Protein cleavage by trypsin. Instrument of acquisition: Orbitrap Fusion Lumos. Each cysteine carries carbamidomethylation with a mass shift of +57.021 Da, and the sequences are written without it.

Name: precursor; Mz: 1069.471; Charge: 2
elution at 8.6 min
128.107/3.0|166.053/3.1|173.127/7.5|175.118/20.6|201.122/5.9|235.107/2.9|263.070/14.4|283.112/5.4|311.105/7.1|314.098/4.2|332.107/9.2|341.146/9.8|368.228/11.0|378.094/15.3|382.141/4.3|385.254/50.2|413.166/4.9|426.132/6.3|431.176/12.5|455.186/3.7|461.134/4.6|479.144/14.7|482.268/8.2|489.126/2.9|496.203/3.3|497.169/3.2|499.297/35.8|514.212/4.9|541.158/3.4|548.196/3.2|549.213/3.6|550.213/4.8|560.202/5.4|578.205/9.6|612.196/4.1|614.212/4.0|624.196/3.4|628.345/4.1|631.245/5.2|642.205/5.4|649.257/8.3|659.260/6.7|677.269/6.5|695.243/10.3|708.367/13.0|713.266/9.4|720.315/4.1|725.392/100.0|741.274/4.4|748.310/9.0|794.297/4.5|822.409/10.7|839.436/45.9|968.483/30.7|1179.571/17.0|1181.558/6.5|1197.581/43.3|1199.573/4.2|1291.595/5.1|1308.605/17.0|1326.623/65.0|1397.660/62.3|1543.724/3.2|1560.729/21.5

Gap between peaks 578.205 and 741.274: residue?
The residue mass of tyrosine (Y) is 163.063, which matches the gap of 163.069.

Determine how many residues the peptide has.
A total of 18 residues.

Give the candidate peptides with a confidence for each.
VTDDM(ox)YAEQTENPENPLR
P(correct): 99%

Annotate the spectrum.
173.127 a2+, 175.118 y1+, 201.122 b2+, 235.107 int YA, 263.070 int DM(ox), 283.112 int M(ox)Y-CO, 311.105 int M(ox)Y, 314.098 int TDD-H2O, 332.107 int TDD, 341.146 int ENP, 368.228 y3-NH3+, 378.094 int DDM(ox), 382.141 int M(ox)YA, 385.254 y3+, 413.166 b4-H2O+, 426.132 int DM(ox)Y, 431.176 b4+, 455.186 int NPEN, 479.144 int TDDM(ox), 482.268 y4-NH3+, 497.169 int DM(ox)YA, 499.297 y4+, 514.212 b5-CH4SO+, 541.158 int DDM(ox)Y, 550.213 a5+, 560.202 b5-H2O+, 578.205 b5+, 628.345 y5+, 708.367 y6-NH3+, 725.392 y6+, 741.274 b6+, 748.310 b7-CH4SO+, 794.297 b7-H2O+, 822.409 y7-NH3+, 839.436 y7+, 968.483 y8+, 1179.571 y10-H2O+, 1197.581 y10+, 1308.605 y11-H2O+, 1326.623 y11+, 1397.660 y12+, 1560.729 y13+